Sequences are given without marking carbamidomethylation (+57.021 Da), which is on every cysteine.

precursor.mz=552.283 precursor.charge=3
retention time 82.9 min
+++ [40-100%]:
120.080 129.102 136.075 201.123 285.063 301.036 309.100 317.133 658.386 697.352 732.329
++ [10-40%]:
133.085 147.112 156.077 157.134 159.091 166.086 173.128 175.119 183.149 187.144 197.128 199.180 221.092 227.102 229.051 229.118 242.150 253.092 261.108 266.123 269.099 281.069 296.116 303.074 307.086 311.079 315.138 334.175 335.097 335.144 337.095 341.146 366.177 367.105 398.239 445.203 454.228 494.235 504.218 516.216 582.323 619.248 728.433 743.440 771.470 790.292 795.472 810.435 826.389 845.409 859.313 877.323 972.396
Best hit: DLKPENLLIDHQGY, probability 0.90
Monoisotopic mass: 1653.8362 Da; Intensity explained: 21%; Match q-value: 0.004; Measured neutral mass: 1653.827 Da; Residues the ladder does not order: D1-L2, K3-N6, H11-Y14
Peak identities: y4 at 504.218, y5 at 619.248, y6 at 732.329, y7 at 845.409, b2 at 229.118, b6 at 697.352, b7 at 810.435, y2-H2O at 221.092, a2 at 201.123, Y immonium at 136.075

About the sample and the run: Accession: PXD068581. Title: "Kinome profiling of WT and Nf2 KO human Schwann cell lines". Sample origin: Homo sapiens. Cell lysates (1 mg protein) enriched on multiplexed kinase inhibitor beads (MIB), eluted, reduced, alkylated, trypsin digested, desalted; nanoLC C18 120-min gradient, Orbitrap data-dependent HCD MS/MS. Recorded for this sample: strain: hTERT ipn02.3 2lambda Schwann cell line; material: cultured Schwann cells; genotype: NF2 knockout; clone: NF2 knockout clone 3; medium: DMEM with 10% fetal bovine serum; extract: multiplexed kinase inhibitor bead (MIB) enrichment. Digested with trypsin. Instrument: Q Exactive HF (fragmentation by HCD).